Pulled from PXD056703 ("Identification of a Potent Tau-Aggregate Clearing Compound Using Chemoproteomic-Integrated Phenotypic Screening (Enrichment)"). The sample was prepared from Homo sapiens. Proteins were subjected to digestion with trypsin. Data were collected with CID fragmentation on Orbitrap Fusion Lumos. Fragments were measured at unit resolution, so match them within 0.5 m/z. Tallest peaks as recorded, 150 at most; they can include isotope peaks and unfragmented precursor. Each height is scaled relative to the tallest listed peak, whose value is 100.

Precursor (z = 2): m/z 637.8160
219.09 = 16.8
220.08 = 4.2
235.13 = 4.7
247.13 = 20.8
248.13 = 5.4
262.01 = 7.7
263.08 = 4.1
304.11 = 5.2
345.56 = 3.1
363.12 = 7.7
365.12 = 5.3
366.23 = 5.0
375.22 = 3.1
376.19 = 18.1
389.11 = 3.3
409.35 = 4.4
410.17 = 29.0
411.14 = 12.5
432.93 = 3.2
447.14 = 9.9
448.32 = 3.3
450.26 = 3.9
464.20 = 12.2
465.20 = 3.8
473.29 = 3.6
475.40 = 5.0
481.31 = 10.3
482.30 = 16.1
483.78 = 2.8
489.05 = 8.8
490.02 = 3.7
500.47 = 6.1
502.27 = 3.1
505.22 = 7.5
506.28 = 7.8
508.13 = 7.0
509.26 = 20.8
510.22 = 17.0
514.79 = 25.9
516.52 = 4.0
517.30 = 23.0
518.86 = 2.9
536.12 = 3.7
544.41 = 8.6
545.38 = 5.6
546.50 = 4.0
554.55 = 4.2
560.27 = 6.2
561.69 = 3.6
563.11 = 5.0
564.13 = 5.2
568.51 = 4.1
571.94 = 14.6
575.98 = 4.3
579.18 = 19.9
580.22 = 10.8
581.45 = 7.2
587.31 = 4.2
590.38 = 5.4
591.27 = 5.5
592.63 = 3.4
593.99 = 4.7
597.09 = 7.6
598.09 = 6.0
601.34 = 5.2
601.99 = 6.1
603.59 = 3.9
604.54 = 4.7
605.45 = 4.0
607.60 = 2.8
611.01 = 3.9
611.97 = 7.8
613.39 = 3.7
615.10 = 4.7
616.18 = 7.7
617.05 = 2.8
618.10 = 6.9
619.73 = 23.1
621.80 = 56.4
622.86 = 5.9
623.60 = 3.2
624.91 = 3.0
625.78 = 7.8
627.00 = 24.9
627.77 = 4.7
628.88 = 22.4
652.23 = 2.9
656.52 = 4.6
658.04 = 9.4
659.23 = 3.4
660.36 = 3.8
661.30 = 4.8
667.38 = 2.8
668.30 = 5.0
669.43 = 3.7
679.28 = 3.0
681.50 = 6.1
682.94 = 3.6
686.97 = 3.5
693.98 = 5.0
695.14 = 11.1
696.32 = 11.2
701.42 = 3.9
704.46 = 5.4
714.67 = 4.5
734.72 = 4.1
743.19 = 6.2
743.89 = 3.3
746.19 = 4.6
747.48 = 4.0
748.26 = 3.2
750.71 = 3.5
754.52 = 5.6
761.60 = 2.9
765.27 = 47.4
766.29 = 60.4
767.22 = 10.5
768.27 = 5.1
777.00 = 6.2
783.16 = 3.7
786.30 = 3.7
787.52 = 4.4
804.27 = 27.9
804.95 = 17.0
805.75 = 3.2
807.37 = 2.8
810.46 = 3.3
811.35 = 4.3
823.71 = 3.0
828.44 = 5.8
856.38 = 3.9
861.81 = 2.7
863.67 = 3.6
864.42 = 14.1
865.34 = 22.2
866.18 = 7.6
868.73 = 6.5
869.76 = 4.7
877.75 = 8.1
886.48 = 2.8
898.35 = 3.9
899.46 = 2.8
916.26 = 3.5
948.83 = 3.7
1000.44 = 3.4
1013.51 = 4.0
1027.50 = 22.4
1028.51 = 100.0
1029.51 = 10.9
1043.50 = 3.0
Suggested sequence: MDEISDHAK[+229.1629], 95%
Mods: a TMT 6/10/11-plex tag on K9
Chemical formula: C50[13C]4H88N13[15N]O19S
Theoretical neutral mass: 1273.6175 Da
Precursor mass error: -0.1 ppm
Intensity explained: 18%
Cleavages seen: 3 of 8
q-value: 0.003
Protein: Eukaryotic translation initiation factor 5 (EIF5, P55010)
Organism: Homo sapiens
Measured neutral mass: 1273.617 Da
Annotation: 447.14 y2+, 1028.51 y7+, 514.79 y7++, 247.13 b2+, 489.05 b4+, 219.09 a2+, 376.19 y1+ or b3+, 628.88 parent-H2O++, 448.32 y2+ isotope, 490.02 b4+ isotope, 1029.51 y7+ isotope